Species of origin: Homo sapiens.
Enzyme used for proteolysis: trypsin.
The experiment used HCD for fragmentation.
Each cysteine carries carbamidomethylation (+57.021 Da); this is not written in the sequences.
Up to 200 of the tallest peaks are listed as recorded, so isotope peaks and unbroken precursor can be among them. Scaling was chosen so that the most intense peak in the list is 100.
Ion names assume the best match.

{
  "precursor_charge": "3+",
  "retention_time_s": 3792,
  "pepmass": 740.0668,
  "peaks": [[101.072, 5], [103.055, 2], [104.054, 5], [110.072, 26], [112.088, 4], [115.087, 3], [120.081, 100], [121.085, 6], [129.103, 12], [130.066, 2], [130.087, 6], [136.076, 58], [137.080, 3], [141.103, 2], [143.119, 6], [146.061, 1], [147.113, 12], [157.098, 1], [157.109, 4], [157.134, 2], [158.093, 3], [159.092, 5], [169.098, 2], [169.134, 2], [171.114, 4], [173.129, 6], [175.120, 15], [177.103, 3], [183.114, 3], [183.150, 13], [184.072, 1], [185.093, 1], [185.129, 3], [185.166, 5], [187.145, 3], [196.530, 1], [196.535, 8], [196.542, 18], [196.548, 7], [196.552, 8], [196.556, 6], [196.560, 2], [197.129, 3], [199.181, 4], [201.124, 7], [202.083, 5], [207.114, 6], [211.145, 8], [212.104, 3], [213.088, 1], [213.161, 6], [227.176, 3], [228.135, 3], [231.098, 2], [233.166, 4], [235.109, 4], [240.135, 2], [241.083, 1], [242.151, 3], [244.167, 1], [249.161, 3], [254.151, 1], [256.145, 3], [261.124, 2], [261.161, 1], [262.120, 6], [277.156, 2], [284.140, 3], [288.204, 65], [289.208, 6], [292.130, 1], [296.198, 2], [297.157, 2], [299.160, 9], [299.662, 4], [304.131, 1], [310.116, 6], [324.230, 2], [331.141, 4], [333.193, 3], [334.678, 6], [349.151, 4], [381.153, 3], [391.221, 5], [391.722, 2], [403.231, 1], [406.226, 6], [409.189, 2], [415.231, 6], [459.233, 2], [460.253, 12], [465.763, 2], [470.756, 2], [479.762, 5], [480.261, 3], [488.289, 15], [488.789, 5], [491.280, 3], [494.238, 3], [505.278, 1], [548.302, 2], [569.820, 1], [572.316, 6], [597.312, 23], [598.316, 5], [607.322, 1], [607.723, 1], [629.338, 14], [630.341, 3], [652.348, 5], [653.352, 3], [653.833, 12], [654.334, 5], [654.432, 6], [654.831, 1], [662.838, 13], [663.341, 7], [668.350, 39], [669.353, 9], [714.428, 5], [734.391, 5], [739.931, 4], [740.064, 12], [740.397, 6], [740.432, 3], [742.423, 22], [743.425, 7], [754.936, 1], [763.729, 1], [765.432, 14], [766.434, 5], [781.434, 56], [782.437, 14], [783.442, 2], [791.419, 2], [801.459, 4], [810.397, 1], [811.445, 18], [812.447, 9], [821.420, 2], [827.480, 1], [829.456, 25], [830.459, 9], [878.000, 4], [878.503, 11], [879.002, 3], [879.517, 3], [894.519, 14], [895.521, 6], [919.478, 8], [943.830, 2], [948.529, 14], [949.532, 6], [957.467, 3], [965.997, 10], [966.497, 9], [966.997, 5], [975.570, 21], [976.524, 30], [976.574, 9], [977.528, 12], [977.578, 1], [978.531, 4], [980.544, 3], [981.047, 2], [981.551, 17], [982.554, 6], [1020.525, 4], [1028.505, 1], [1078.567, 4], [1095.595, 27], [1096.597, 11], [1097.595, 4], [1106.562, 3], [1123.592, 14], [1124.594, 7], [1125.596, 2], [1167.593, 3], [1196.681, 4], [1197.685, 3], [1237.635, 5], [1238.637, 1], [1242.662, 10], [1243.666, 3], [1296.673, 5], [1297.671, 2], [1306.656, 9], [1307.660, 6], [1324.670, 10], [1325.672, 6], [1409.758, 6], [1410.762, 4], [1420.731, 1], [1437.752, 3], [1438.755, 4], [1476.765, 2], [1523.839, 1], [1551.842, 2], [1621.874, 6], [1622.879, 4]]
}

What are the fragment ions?
101.072: Q immonium
110.072: H immonium
112.088: R-NH3 immonium
120.081: F immonium
121.085: F immonium isotope
143.119: int LG-CO
157.109: y1-H2O+
157.134: int LA-CO
158.093: y1-NH3+
171.114: int LG
173.129: int SL-CO
175.120: y1+
183.114: int SL-H2O
184.072: int NS-H2O
185.129: int LA
199.181: int IL-CO
201.124: int SL
202.083: int NS
207.114: int SF-CO
227.176: int IL
235.109: int SF
262.120: int FN
288.204: y2+
289.208: y2+ isotope
299.160: y5++
299.662: y5++ isotope
310.116: int HGD
331.141: int FNS-H2O
334.678: y6++
349.151: int FNS
381.153: int AHGD
391.221: y7++
391.722: y7++ isotope
403.231: y3+
406.226: b8-H2O++
409.189: int FFN
415.231: b8++
459.233: b4+
460.253: y4+
479.762: b9-H2O++
480.261: b9-H2O++ isotope
491.280: y9++
548.302: y10++
572.316: b5+
597.312: y5+
598.316: y5+ isotope
629.338: b6+
630.341: b6+ isotope
653.833: b12-H2O++
654.334: b12-H2O++ isotope
654.831: b12-H2O++ 2nd isotope
662.838: b12++
663.341: b12++ isotope
668.350: y6+
669.353: y6+ isotope
714.428: a7+
734.391: prec-NH3+++
740.064: prec+++
740.397: prec+++ isotope
742.423: b7+
743.425: b7+ isotope
781.434: y7+
782.437: y7+ isotope
783.442: y7+ 2nd isotope
801.459: a8+
811.445: b15++
829.456: b8+
830.459: b8+ isotope
894.519: y8+
895.521: y8+ isotope
948.529: a9+
949.532: a9+ isotope
965.997: b18++
966.497: b18++ isotope
966.997: b18++ 2nd isotope
976.524: b9+
977.528: b9+ isotope
978.531: b9+ 2nd isotope
981.551: y9+
982.554: y9+ isotope
1078.567: y10-NH3+
1095.595: y10+
1096.597: y10+ isotope
1097.595: y10+ 2nd isotope
1106.562: b10-NH3+
1123.592: b10+
1124.594: b10+ isotope
1125.596: b10+ 2nd isotope
1237.635: b11+
1238.637: b11+ isotope
1242.662: y11+
1243.666: y11+ isotope
1296.673: a12+
1297.671: a12+ isotope
1306.656: b12-H2O+
1307.660: b12-H2O+ isotope
1324.670: b12+
1325.672: b12+ isotope
1409.758: a13+
1410.762: a13+ isotope
1420.731: b13-NH3+
1437.752: b13+
1438.755: b13+ isotope
1476.765: y13+
1621.874: b15+
1622.879: b15+ isotope

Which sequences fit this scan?
RQSSLGLSFFNSILAHGDLR 99%

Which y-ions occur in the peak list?
y1, y2, y3, y4, y5, y6, y7, y8, y9, y10, y11 and y13.